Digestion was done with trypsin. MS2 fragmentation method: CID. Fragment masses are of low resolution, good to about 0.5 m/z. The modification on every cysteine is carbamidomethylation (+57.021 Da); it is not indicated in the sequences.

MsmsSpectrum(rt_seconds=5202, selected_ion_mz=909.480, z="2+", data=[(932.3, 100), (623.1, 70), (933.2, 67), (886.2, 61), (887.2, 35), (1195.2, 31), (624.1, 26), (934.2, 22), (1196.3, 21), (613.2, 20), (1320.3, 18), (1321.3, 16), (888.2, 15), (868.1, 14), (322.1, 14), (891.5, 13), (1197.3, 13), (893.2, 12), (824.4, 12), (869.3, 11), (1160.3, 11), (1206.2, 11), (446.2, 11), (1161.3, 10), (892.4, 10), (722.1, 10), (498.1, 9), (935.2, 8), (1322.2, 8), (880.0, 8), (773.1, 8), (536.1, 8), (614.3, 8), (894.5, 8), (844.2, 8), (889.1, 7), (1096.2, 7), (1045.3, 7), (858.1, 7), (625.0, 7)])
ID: GILEVCDVPLVSVDFR
Posterior probability: 90%
Modifications: only the fixed ones; Chemical formula: C81H132N20O25S; Theoretical neutral mass: 1816.9393 Da; Matched intensity: 63%; Cleavages seen: 6 of 15
What each peak is:
- 932.3: y8+
- 623.1: y5+
- 933.2: y8+ iso1
- 886.2: b8+
- 887.2: b8+ iso1
- 1195.2: b11+
- 624.1: y5+ iso1
- 1196.3: b11+ iso1
- 868.1: b8-H2O+
- 322.1: y2+
- 824.4: y14++
- 722.1: y6+
- 536.1: y4+
- 1096.2: b10+
- 858.1: a8+